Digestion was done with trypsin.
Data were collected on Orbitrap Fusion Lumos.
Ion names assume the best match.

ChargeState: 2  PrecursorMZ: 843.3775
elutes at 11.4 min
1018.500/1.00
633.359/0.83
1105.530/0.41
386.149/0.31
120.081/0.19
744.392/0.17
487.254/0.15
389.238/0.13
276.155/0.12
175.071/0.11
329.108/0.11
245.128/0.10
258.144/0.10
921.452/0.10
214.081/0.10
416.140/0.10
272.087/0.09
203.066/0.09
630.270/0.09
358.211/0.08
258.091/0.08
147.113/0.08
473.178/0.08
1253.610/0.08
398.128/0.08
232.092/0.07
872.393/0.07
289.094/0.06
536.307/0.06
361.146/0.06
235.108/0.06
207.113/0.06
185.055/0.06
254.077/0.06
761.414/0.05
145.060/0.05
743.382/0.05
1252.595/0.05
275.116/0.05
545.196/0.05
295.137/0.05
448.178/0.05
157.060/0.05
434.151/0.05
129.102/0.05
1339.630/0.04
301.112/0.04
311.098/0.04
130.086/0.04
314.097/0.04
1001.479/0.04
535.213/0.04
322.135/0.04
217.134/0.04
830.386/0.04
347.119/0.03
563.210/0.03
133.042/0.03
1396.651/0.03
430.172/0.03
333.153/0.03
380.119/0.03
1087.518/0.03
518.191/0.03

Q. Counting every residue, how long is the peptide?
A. 15 residues long.

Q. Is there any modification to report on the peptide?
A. Yes, the following: carbamidomethylation on C9.

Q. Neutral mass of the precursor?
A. Computed: 1684.740 Da. Method: (m/z − 1.00728) × 2.

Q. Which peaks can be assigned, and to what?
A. 147.11 y_1; 276.16 y_2; 389.24 y_3; 536.31 y_4; 633.36 y_5; 761.41 y_6; 921.45 y_7; 1018.50 y_8; 1105.53 y_9; 1252.60 y_10; 1339.63 y_11; 1396.65 y_12; 203.07 b_2; 347.12 b_4; 434.15 b_5; 129.10 y_1-H2O; 130.09 y_1-NH3; 258.14 y_2-H2O; 744.39 y_6-NH3; 1001.48 y_8-NH3; 1087.52 y_9-H2O; 185.06 b_2-H2O; 272.09 b_3-H2O; 329.11 b_4-H2O; 416.14 b_5-H2O; 563.21 b_6-H2O; 175.07 a_2; 145.06 int SG; 207.11 int SF-CO; 214.08 int SSG-H2O; 217.13 int PF-CO; 232.09 int SSG; 235.11 int SF; 245.13 int PF; 258.09 int PC[Carbamidomethyl]; 289.09 int C[Carbamidomethyl]Q; 358.21 int PFL; 386.15 int PC[Carbamidomethyl]Q; 473.18 int SPC[Carbamidomethyl]Q; 487.25 int PFLE; 630.27 int PC[Carbamidomethyl]QPF; 120.08 imm. F; 133.04 imm. C(cam)

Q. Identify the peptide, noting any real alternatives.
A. DSSGSFSPC[Carbamidomethyl]QPFLEK
ID confidence: near certain

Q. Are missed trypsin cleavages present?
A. It has none.

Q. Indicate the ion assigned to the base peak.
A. The ion y_8 accounts for m/z 1018.500: the last 8 residues (PCQPFLEK), charge 1+.